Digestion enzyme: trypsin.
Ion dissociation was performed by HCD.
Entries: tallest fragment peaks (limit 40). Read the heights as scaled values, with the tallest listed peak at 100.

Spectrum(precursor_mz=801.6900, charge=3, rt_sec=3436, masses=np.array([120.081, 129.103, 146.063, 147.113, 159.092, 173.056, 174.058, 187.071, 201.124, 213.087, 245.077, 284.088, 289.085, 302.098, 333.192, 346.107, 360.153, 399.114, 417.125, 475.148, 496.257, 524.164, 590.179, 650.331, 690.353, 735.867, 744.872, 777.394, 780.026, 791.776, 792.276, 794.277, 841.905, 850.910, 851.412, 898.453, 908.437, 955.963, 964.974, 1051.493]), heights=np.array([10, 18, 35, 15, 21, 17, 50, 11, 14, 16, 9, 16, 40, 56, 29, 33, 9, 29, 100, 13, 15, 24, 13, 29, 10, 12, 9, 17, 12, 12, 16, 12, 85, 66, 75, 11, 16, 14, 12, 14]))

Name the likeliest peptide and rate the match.
[Acetyl]-MDGEDIPDFSSLKEETAYWK
Match probability: 90%

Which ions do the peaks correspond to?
[(147.113, "y1"), (333.192, "y2"), (496.257, "y3"), (744.872, "y12++"), (850.910, "y14++"), (964.974, "y16++"), (174.058, "b1"), (289.085, "b2"), (346.107, "b3"), (475.148, "b4"), (590.179, "b5"), (129.103, "y1-H2O"), (650.331, "y5-H2O"), (735.867, "y12-H2O++"), (841.905, "y14-H2O++"), (898.453, "y15-H2O++"), (955.963, "y16-H2O++"), (146.063, "a1"), (173.056, "int. DG"), (187.071, "int. GE"), (201.124, "int. SL"), (213.087, "int. PD"), (245.077, "int. ED"), (284.088, "int. DGE-H2O"), (302.098, "int. DGE"), (360.153, "int. PDF"), (417.125, "int. DGED"), (120.081, "imm(F)"), (159.092, "imm(W)"), (851.412, "y14++ isotope")]

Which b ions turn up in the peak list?
b1, b2, b3, b4 and b5.

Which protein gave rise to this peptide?
Nuclear distribution protein nudE-like 1 (NDEL1, Q9GZM8), residues 1 to 20.